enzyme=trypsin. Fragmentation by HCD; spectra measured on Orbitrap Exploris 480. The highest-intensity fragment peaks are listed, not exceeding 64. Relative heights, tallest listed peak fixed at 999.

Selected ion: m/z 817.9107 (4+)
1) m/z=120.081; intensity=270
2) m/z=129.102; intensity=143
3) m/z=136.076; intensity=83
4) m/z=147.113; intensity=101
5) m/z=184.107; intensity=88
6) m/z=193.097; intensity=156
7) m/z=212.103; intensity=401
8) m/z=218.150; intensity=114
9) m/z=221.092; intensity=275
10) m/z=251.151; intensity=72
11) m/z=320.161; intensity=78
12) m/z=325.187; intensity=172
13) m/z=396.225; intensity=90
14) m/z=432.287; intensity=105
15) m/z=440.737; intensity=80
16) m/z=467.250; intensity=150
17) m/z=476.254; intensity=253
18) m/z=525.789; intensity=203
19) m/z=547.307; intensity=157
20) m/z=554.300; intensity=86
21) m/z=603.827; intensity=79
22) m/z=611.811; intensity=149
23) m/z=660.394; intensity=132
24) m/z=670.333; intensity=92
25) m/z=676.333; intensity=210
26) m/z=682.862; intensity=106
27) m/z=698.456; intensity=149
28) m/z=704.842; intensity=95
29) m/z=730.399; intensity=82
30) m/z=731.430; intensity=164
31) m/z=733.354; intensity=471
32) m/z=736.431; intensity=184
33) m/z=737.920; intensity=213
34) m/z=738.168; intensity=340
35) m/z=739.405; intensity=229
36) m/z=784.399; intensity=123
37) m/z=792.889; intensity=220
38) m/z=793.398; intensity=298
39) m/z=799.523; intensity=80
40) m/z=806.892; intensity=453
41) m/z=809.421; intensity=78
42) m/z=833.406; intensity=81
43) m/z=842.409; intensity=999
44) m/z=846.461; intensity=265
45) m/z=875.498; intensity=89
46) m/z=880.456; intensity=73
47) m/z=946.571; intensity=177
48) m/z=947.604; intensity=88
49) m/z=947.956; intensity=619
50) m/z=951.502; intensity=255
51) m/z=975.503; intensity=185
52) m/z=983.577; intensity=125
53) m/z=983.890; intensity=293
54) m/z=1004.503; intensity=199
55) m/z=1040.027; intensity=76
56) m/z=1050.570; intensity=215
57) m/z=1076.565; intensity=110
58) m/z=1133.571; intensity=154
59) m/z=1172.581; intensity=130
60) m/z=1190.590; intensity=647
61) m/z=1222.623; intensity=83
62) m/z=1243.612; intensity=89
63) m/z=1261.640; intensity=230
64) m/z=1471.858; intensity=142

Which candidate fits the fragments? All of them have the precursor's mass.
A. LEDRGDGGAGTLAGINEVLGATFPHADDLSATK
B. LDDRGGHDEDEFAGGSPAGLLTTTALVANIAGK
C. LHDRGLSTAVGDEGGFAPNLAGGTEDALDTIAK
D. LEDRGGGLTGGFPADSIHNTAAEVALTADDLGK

Option C, LHDRGLSTAVGDEGGFAPNLAGGTEDALDTIAK.

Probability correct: 99%
Assigned peaks:
imm F	120.08
y1-18	129.10
y1	147.11
int PN-28	184.11
int PN	212.10
y2	218.15
b2	251.15
int PNL	325.19
int APNL	396.23
y4	432.29
b8^2+	440.74
b9-18^2+	467.25
b9^2+	476.25
b10^2+	525.79
y5	547.31
b11^2+	554.30
b12^2+	611.81
y6	660.39
b13^2+	676.33
b14^2+	704.84
y7	731.43
b15^2+	733.35
y16-18^2+	784.40
y16^2+	793.40
b16^2+	806.89
b17-18^2+	833.41
b17^2+	842.41
y8	846.46
b8	880.46
b19^2+	947.96
b9	951.50
y9	975.50
b20^2+	1004.50
b21^2+	1040.03
b10	1050.57
y11	1133.57
y12-18	1172.58
y12	1190.59
b12	1222.62
y13-18	1243.61
y13	1261.64